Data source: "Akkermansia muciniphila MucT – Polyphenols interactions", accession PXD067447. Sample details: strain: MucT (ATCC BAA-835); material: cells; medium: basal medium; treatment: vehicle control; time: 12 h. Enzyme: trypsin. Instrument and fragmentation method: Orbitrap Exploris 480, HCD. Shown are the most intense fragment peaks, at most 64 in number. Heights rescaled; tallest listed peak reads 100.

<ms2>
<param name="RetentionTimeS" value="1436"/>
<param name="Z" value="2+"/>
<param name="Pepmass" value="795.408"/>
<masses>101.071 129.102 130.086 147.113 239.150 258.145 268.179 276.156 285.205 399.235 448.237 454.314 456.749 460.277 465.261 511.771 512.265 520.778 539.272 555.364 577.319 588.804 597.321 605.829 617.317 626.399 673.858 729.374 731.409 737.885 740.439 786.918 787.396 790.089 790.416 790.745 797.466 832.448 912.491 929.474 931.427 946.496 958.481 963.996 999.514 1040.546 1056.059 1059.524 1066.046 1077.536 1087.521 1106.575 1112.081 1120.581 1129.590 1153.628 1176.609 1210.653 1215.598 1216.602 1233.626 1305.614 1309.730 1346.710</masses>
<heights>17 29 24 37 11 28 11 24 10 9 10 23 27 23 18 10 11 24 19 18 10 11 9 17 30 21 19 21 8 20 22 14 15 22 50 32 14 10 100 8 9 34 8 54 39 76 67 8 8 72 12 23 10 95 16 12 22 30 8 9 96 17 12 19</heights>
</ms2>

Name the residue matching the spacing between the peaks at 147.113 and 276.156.
A difference of 129.043 is observed; it matches glutamate (E), residue mass 129.043.

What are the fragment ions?
147.113 y1; 276.156 y2; 460.277 y4; 731.409 y6; 832.448 y7; 946.496 y8; 1077.536 y9; 539.272 y9++; 1176.609 y10; 588.804 y10++; 1233.626 y11; 617.317 y11++; 1346.710 y12; 673.858 y12++; 737.885 y13++; 129.102 y1-H2O; 130.086 y1-NH3; 258.145 y2-H2O; 929.474 y8-NH3; 1059.524 y9-H2O; 1216.602 y11-NH3; 729.374 y13-NH3++; 101.071 immonium Q

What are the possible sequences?
- DQLGVMNTRDALEK 99%

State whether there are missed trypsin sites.
Uncut after R9; total 1.